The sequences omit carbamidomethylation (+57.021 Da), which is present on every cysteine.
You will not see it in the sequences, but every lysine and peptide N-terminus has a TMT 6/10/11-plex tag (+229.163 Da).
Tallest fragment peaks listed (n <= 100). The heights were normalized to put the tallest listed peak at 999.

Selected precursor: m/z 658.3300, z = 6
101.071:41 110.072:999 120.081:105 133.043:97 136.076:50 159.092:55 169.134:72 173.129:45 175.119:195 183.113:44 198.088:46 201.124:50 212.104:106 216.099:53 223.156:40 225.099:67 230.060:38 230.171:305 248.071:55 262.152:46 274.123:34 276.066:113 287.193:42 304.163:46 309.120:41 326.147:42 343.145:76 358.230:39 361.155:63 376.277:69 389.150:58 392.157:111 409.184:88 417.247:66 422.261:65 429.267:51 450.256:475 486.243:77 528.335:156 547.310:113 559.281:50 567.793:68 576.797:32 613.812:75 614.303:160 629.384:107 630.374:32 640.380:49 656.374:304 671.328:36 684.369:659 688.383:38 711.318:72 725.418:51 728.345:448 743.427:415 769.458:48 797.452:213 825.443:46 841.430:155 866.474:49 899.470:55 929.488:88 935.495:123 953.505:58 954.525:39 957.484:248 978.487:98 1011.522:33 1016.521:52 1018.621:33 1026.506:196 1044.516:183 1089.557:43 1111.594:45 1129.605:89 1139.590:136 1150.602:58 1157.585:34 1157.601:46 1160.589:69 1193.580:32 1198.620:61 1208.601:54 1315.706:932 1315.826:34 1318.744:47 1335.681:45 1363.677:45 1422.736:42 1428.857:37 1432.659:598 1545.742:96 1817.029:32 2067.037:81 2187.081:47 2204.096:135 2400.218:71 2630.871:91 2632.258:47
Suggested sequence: GYPHLCSICDLPVHSNKEWSQHINGASHSR
How sure: 0.99
Not ruled out: none
Elemental formula: C165[13C]8H264N50[15N]2O50S2 | Monoisotopic mass: 3943.9364 Da | Share of listed intensity explained: 65% | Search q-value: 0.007 | Protein match: Matrin-3 (MATR3, P43243) | Location: 288-317 | Taxon: Homo sapiens | Neutral mass: 3943.936 Da | Order taken from the database: C9-D10, P12-V13, S15-W19, S20-Q21, G25-A26, S27-H28
Ions assigned:
101.07	Q immonium
110.07	H immonium
133.04	C(cam) immonium
136.08	Y immonium
159.09	W immonium
173.13	int. SI-CO
175.12	y1+
183.11	int. SI-H2O
198.09	int. SQ-H2O
201.12	int. SI
216.10	int. SQ
225.10	int. HS
230.06	int. CS-H2O
230.17	cleaved tag
248.07	int. CS
262.15	y2+
274.12	int. LC
276.07	int. CD
287.19	b1+
343.15	int. LCS-H2O
361.16	int. LCS
389.15	int. ICD
422.26	a2+
450.26	b2+
486.24	y4+
547.31	b3+
614.30	y6+
656.37	a4+
684.37	b4+
688.38	int. SNKE
711.32	y7-NH3+
728.35	y7+
769.46	a5+
797.45	b5+
841.43	y8+
929.49	a6+
957.48	b6+
978.49	y9+
1016.52	a7+
1026.51	b7-H2O+
1044.52	b7+
1129.61	a8+
1139.59	b8-H2O+
1157.60	b8+
1193.58	y11+
1432.66	b10+
1545.74	b11+
2067.04	y16+
2187.08	y17-NH3+
2204.10	y17+
2400.22	y19+

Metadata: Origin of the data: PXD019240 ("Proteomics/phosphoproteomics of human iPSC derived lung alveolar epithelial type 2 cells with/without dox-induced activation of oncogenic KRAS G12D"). Sampled organism(s): Homo sapiens. Conditions of this sample: strain: iPSC line with NKX2-1 GFP and SFTPC tdTomato reporters; material: iPSC-derived alveolar epithelial type 2 cells; genotype: doxycycline-inducible KRAS G12D in AAVS1; extract: whole proteome; tmt mix: doxycycline vs vehicle. The sample was digested using trypsin. For these measurements the instrument was Q Exactive HF-X. The peak lists were processed by MaxQuant, which moves fragments of known charge to their 1+ m/z.